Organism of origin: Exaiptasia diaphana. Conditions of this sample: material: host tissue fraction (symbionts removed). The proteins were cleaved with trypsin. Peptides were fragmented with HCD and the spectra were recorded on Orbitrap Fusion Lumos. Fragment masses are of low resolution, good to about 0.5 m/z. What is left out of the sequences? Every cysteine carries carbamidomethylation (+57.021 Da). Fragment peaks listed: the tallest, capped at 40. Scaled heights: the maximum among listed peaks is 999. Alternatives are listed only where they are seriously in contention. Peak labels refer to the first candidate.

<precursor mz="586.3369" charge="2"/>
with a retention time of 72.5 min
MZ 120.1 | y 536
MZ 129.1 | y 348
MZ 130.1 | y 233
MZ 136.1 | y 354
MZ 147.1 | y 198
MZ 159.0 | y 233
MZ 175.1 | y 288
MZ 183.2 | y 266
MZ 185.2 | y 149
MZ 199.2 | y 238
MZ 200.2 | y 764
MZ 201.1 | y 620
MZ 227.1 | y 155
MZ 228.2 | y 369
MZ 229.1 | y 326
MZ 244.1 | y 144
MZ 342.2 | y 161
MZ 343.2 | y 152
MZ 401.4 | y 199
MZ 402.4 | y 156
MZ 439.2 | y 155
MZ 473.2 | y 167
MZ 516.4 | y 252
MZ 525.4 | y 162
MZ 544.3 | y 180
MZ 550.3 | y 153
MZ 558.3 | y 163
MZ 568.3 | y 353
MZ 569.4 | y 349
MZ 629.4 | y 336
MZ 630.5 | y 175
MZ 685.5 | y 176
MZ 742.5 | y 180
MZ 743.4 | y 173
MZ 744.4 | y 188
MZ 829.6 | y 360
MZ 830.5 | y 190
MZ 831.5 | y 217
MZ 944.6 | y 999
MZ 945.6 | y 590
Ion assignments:
m/z 175.1: y1 +R
m/z 401.4: y3 +LI
m/z 516.4: y4 +D
m/z 629.4: y5 +L
m/z 742.5: y6 +L
m/z 829.6: y7 +S
m/z 944.6: y8 +D
m/z 228.2: b2 +NL
m/z 343.2: b3 +D
m/z 200.2: a2
m/z 630.5: y5 13C
m/z 830.5: y7 13C
m/z 945.6: y8 13C
Likeliest peptide: NLDSLLDLIR, very high
Mods: none; Theoretical neutral mass: 1170.6608 Da; Mass error: -1.4 ppm; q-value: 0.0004; Protein: Amino acid transporter (A0A913XFP8); Location: 152-161; Measured neutral mass: 1170.659 Da; Order not fixed by the main ion series: N1-L2